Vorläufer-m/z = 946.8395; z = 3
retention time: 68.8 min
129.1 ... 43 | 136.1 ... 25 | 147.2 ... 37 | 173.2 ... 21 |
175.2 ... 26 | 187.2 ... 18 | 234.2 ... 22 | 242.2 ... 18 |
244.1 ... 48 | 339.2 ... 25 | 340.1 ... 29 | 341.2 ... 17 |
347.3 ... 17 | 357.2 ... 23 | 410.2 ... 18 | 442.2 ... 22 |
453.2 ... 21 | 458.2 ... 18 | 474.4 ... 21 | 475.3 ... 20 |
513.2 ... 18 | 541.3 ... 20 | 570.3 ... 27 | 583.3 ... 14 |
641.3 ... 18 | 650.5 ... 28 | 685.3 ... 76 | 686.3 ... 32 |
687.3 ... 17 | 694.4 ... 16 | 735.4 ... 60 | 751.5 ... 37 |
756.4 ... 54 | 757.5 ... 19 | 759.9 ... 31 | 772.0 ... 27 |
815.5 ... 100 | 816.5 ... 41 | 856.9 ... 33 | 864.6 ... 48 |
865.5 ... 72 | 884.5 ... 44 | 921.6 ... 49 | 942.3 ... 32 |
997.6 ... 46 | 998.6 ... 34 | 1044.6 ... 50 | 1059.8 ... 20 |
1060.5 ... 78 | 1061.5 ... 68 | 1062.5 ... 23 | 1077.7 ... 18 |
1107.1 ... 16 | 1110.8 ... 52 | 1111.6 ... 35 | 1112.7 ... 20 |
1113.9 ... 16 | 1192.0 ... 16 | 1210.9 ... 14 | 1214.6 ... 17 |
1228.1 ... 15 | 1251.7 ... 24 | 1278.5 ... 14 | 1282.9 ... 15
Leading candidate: AMHLDNHQLPTQDQVLLQAPIQLSK, near certain
Mods: none | Chemical formula: C124H204N36O38S | Calculated monoisotopic mass: 2837.4858 Da | Mass error: +3.8 ppm | Taxon: Xenopus laevis
Matched peaks:
147.2 y1 +K
234.2 y2 +S
347.3 y3 +L
475.3 y4 +Q
685.3 y6 +PI
756.4 y7 +A
884.5 y8 +Q
997.6 y9 +L
1110.8 y10 +L
340.1 b3 +AMH
453.2 b4 +L
410.2 b7^2+ +DNH
474.4 b8^2+ +Q
1060.5 b9 +L
751.5 b13^2+
815.5 b14^2+ +Q
921.6 b16^2+ +VL
1077.7 b19^2+ +LQA
129.1 y1-H2O
458.2 y4-NH3
570.3 y5-H2O or b10-H2O^2+
686.3 y6 iso1
757.5 y7 iso1
998.6 y9 iso1
1111.6 y10 iso1

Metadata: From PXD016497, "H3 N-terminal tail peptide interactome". The sample was taken from Xenopus laevis. The sample: material: egg extract; extract: biotinylated H3.3 N-terminal tail peptide pull-down, streptavidin beads. Peptides were produced with trypsin as the protease. Instrument: Orbitrap Fusion; fragmentation: HCD. Low-resolution MS/MS; allow 0.5 m/z on fragment masses.